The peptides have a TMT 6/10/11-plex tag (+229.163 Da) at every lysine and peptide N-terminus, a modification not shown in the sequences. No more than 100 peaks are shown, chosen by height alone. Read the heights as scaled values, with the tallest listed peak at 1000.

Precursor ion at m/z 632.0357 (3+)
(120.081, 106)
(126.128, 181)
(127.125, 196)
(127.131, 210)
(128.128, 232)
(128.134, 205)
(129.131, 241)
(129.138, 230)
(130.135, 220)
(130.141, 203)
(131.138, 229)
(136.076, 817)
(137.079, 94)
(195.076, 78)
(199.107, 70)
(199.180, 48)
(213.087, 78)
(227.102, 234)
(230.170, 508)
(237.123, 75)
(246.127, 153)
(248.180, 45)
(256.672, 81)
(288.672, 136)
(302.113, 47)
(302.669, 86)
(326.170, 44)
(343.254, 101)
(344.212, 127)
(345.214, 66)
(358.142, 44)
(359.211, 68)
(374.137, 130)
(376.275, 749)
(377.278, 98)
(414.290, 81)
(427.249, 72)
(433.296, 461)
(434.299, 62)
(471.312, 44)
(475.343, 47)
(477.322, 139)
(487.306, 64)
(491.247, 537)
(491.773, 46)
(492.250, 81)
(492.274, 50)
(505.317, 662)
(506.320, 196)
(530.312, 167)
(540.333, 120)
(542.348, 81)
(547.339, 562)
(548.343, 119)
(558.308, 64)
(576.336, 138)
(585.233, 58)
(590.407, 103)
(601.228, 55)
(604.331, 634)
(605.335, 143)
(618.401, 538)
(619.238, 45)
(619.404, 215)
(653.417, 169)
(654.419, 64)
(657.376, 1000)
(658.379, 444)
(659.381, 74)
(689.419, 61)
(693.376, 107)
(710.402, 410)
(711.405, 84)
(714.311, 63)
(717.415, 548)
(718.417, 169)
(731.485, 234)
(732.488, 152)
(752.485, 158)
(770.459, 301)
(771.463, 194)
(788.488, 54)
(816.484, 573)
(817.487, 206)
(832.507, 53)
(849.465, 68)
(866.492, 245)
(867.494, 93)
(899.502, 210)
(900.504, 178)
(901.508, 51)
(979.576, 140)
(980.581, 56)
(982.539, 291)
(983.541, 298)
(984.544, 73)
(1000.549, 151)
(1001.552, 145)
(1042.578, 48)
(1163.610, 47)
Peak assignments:
y1 +K	376.275
y2 +E	505.317
y3 +L	618.401
y4 +L	731.485
b1 +L	343.254
b2 +A	414.290
b3 +G	471.312
b4 +A	542.348
b5 +D	657.376
b6 +I	770.459
b7 +E	899.502
b8 +T	1000.549
b9 +Y	1163.610
y2-H2O	487.306
b8-H2O	982.539
immonium Y	136.076
intact tag	230.170
reporter ion	126.128
reporter ion	127.125
reporter ion	127.131
reporter ion	128.128
reporter ion	128.134
reporter ion	129.131
reporter ion	129.138
reporter ion	130.135
reporter ion	130.141
reporter ion	131.138
immonium Y 13C	137.079
y1 13C	377.278
y2 13C	506.320
y3 13C	619.404
b5 13C	658.379
b5 13C2	659.381
y4 13C	732.488
b6 13C	771.463
b7 13C	900.504
b7 13C2	901.508
b8-H2O 13C	983.541
b8-H2O 13C2	984.544
b8 13C	1001.552
Best candidate: LAGADIETYLLEK
Certainty: confident
Could also be: none
Mods: only the fixed ones
Theoretical neutral mass: 1893.0865 Da
Error: -0.6 ppm
Cleavages seen: 12 of 12
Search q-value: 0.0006
Observed mass: 1893.085 Da

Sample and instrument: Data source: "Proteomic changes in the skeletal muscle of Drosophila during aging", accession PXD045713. Organism of origin: Drosophila melanogaster. Sample conditions: run type: fraction series; strain: w1118; material: thorax (skeletal muscle), male; mixed conditions: age 1 week and 8 weeks; fraction: 9. The digest was prepared with trypsin. Instrument = Orbitrap Fusion; fragmentation = HCD.